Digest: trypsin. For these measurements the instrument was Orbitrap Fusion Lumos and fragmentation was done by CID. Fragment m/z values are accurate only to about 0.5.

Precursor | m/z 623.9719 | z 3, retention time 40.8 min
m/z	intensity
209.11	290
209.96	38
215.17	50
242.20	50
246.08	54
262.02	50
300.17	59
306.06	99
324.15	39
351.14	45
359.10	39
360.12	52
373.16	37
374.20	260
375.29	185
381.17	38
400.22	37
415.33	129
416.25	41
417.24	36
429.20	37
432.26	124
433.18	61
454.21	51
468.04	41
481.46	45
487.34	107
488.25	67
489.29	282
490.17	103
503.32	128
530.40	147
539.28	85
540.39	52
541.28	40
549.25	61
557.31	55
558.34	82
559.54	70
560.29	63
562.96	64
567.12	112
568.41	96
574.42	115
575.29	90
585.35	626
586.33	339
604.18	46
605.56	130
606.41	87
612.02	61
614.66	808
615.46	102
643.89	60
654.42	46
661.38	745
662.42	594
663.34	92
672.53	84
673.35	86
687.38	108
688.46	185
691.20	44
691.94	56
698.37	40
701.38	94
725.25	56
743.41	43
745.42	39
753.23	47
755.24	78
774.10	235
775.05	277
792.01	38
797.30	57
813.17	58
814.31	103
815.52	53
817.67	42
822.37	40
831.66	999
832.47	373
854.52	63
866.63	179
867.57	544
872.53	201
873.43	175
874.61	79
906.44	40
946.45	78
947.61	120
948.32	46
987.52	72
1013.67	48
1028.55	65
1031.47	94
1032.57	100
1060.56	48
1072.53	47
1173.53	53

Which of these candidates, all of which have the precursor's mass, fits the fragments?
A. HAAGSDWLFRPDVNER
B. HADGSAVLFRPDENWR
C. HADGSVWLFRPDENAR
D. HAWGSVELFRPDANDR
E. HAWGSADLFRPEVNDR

Result: C, HADGSVWLFRPDENAR. Matched ions (b and y): 7 for A, 15 for B, 22 for C, 6 for D and 8 for E.

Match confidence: almost certain
What each peak is:
y2: 246.08
y3: 360.12
y4: 489.29
y5: 604.18
y6: 701.38
y12 2+: 745.42
y13 2+: 774.10
y14 2+: 831.66
b2: 209.11
b3: 324.15
b4: 381.17
b6: 567.12
b7: 753.23
b10 2+: 585.35
b3-H2O: 306.06
a6: 539.28
y4 isotope: 490.17